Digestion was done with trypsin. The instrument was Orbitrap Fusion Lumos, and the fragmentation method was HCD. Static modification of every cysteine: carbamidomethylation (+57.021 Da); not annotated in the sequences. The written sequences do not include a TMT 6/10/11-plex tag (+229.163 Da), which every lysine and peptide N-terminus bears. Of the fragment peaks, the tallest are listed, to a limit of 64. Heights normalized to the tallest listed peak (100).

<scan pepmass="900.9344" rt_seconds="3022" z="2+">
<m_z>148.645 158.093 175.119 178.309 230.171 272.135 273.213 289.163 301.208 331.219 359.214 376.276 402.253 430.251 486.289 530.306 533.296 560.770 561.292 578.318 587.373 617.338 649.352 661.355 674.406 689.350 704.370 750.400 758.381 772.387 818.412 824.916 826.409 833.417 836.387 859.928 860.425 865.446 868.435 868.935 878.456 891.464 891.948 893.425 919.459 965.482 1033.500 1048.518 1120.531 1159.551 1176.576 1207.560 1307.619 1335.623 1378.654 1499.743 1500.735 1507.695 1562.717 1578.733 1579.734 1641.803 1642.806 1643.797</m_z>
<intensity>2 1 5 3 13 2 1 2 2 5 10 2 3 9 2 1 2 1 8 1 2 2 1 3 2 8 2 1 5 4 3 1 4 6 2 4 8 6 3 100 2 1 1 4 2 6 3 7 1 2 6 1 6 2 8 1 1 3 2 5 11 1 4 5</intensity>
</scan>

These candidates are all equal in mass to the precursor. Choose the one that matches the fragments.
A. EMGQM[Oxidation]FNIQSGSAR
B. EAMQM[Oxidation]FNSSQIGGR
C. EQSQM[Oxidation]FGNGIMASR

Pick B, EAMQM[Oxidation]FNSSQIGGR. b and y ions with a match: 2 for A, 12 for B and 2 for C.

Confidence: near certain, 99%
Interpreted peaks: 158.093 (y(1)-NH3) | 175.119 (y(1)) | 230.171 (tag ion) | 272.135 (y(3)-NH3) | 289.163 (y(3)) | 331.219 (a(1)) | 359.214 (b(1)) | 430.251 (b(2)) | 530.306 (y(5)) | 533.296 (a(3)) | 561.292 (b(3)) | 617.338 (y(6)) | 661.355 (a(4)) | 689.350 (b(4)) | 704.370 (y(7)) | 772.387 (b(5)-CH4SO) | 818.412 (y(8)) | 836.387 (b(5)) | 868.935 (prec-CH4SO++) | 919.459 (b(6)-CH4SO) | 965.482 (y(9)) | 1033.500 (b(7)-CH4SO) | 1048.518 (y(10)-CH4SO) | 1120.531 (b(8)-CH4SO) | 1176.576 (y(11)-CH4SO) | 1207.560 (b(9)-CH4SO) | 1307.619 (y(12)-CH4SO) | 1335.623 (b(10)-CH4SO) | 1378.654 (y(13)-CH4SO)